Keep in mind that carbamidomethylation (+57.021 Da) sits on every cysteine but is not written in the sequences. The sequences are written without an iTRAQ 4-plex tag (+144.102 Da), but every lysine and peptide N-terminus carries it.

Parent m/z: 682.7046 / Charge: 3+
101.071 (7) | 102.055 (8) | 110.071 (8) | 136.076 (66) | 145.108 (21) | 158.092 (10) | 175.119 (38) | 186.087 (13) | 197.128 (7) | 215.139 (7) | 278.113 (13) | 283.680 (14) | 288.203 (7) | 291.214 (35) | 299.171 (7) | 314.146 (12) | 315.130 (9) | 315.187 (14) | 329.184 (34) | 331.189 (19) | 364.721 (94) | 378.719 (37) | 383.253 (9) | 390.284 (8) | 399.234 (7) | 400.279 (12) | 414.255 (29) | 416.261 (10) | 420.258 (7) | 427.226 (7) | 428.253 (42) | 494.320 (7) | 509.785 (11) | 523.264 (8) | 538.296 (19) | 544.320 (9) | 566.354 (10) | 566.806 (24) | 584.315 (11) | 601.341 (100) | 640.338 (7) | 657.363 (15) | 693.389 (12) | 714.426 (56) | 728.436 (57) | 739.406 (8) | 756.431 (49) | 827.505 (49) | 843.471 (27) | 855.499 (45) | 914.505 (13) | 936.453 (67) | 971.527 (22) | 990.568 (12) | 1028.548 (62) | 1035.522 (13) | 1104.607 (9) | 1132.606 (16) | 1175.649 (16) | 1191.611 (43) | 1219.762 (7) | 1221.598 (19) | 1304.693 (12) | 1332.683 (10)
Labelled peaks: 175.119 y1, 288.203 y2, 416.261 y3, 544.320 y4, 601.341 y5, 714.426 y6, 843.471 y7, 914.505 y8, 971.527 y9, 1028.548 y10, 1191.611 y11, 400.279 b2, 657.363 b4, 329.184 b4^2+, 756.431 b5, 378.719 b5^2+, 855.499 b6, 428.253 b6^2+, 509.785 b7^2+, 538.296 b8^2+, 1132.606 b9, 566.806 b9^2+, 1332.683 b11, 158.092 y1-17, 399.234 y3-17, 584.315 y5-17, 383.253 b2-17, 640.338 b4-17, 739.406 b5-17, 728.436 a5, 827.505 a6, 1104.607 a9, 1304.693 a11, 186.087 int. GQ, 278.113 int. YGG, 299.171 int. IGQ, 314.146 int. GQQ, 315.130 int. GGAE, 101.071 imm. Q, 102.055 imm. E, 136.076 imm. Y, 145.108 whole tag
Ranking: {"VRPCVVYGGAEIGQQIR": 0.99}
Calculated mass: 2045.0962 Da; Error: -2.1 ppm; Share of listed intensity explained: 71%; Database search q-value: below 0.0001; Observed mass: 2045.092 Da

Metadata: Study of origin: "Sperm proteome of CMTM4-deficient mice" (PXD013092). Sample: Mus musculus. The sample: material: sperm; itraq mix: Cmtm4 knockout and wild type. Protease for the digest: trypsin. Analysis was carried out on Q Exactive.